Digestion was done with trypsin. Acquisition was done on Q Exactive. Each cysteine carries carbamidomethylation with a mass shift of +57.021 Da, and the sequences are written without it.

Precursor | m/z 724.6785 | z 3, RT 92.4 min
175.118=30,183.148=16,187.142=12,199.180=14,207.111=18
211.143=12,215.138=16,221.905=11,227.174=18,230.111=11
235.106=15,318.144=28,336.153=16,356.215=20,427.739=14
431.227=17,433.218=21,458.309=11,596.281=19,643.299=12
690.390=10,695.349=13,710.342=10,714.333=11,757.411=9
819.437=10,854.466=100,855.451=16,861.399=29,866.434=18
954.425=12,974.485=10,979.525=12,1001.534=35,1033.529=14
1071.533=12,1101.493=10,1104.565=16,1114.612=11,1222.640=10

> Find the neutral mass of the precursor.
2171.014 Da, which is the difference m/z − 1.00728 multiplied by 3.

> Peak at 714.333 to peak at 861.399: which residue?
Delta = 147.066; match: phenylalanine (F) (residue mass 147.068).

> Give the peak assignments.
{"175.118": "y1", "643.299": "y5", "714.333": "y6", "861.399": "y7", "974.485": "y8", "1071.533": "y9", "433.218": "b4", "596.281": "b5", "695.349": "b6", "954.425": "b9", "1101.493": "b10", "207.111": "b2-H2O"}

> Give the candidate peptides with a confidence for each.
(-17.03)-QLHAYVDSGFPLFAAMHER
Confidence: very high
Likely co-fragmented peptide: SFTIFPPSDLLGR (2+, m/z 725.39): b2 235.106, b3 336.153, y4 458.309, y8 854.466, y9 1001.534